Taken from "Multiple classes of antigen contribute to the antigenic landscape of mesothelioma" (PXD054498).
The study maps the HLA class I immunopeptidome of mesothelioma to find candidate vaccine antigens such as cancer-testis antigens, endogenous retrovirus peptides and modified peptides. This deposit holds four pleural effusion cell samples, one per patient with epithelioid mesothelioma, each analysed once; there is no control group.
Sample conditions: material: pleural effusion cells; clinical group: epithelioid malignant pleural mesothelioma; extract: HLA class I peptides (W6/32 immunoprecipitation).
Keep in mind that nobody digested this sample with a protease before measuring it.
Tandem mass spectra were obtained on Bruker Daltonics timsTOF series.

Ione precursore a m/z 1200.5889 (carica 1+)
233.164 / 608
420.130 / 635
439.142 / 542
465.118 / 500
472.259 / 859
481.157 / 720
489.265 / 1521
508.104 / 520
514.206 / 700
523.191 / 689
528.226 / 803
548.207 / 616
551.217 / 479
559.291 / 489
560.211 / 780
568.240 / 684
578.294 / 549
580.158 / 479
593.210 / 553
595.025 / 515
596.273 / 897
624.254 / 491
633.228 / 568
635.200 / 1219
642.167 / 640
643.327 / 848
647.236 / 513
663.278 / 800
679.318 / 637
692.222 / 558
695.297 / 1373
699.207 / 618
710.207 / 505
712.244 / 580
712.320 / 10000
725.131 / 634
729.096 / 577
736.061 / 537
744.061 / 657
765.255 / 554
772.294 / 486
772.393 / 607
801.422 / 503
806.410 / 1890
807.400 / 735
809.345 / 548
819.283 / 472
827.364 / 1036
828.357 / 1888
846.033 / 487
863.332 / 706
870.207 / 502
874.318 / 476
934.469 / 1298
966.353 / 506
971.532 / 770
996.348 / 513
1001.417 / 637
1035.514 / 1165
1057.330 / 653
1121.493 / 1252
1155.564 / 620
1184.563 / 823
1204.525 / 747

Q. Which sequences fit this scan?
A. IFIDPGYQTF (99%)

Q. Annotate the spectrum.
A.
233.164 a2
489.265 b4
643.327 b6
695.297 y6-NH3
712.320 y6
806.410 b7
807.400 b7 13C
809.345 y7-H2O
827.364 y7
934.469 b8
1035.514 b9

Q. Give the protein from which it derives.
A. Zinc finger MYM-type protein 2 (ZMYM2, Q9UBW7), residues 1162 to 1171.

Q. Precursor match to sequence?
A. The error is -3.9 ppm, given a calculated m/z of 1200.5936.